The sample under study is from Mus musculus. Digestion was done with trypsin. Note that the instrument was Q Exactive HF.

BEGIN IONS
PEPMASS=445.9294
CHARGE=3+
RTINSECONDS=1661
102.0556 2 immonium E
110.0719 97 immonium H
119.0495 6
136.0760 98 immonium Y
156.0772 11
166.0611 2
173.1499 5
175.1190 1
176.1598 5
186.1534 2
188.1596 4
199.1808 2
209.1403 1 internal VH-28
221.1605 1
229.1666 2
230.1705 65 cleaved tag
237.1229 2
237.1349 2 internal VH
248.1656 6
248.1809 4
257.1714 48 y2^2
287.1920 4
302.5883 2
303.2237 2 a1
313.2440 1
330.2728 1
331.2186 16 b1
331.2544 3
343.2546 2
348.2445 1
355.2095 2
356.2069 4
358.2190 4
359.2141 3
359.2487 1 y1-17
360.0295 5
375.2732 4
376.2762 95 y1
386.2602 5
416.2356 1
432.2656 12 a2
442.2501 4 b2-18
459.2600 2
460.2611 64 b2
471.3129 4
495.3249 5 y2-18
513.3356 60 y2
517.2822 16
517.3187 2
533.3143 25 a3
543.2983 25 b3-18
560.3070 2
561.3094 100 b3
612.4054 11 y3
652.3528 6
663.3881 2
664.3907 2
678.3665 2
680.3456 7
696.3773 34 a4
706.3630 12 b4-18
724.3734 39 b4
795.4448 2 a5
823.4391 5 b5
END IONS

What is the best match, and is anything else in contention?
* [+229.1629]-TETYVHK[+229.1629]	0.99

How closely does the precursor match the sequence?
Error +4.8 ppm vs. calculated m/z 445.9273.

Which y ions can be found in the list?
y1, y2 and y3.